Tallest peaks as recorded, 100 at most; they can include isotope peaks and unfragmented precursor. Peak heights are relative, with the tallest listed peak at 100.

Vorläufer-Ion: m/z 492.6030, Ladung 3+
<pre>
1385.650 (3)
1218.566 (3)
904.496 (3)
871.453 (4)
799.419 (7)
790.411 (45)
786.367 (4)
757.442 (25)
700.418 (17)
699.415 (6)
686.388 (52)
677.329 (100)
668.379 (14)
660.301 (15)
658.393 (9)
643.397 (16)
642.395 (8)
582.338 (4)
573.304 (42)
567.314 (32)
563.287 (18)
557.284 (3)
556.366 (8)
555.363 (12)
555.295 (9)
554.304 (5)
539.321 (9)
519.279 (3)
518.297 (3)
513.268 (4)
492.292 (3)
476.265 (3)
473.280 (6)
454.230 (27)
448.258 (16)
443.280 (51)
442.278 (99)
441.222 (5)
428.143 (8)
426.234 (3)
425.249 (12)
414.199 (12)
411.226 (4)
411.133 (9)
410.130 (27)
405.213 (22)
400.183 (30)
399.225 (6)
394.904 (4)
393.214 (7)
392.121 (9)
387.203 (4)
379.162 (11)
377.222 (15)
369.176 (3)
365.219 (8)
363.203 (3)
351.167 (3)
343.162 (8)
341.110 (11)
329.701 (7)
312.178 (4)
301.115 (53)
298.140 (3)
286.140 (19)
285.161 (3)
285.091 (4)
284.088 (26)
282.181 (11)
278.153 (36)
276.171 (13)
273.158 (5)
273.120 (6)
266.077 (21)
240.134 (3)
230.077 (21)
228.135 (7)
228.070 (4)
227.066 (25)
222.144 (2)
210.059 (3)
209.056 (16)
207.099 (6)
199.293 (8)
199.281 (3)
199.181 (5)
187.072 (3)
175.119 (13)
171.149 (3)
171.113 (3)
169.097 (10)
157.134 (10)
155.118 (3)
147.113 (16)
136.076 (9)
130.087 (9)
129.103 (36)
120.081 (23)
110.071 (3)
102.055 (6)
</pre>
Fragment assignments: 147.113 y(1) +K, 278.153 y(2) +M, 377.222 y(3) +V, 448.258 y(4) +A, 563.287 y(5) +D, 677.329 y(6) +N, 790.411 y(7) +I, 276.171 b(2) +FK, 405.213 b(3) +E, 573.304 b(5) +PA, 686.388 b(6) +I, 129.103 y(1)-H2O, 130.087 y(1)-NH3, 660.301 y(6)-NH3, 387.203 b(3)-H2O, 555.295 b(5)-H2O, 668.379 b(6)-H2O, 658.393 a(6), 282.181 int(PAI), 286.140 int(DAV), 298.140 int(EPA), 301.115 int(NDA), 343.162 int(IND), 400.183 int(NDAV), 411.226 int(EPAI), 414.199 int(INDA), 426.234 int(KEPA), 102.055 immonium E, 120.081 immonium F
ID: FKEPAIINDAVMK
Match confidence: 99%
Modifications: none; Chemical formula: C67H110N16O19S; Mass error: +1.2 ppm; Bonds covered: 10 of 12; Source protein: Acetate kinase (ackA, A0A0B7H073); Order taken from the database: F1-K2, P4-A5

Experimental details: Conditions of this sample: organism: Treponema phagedenis; material: cell pellet. Enzymatic digestion was performed using trypsin. Run on Q Exactive.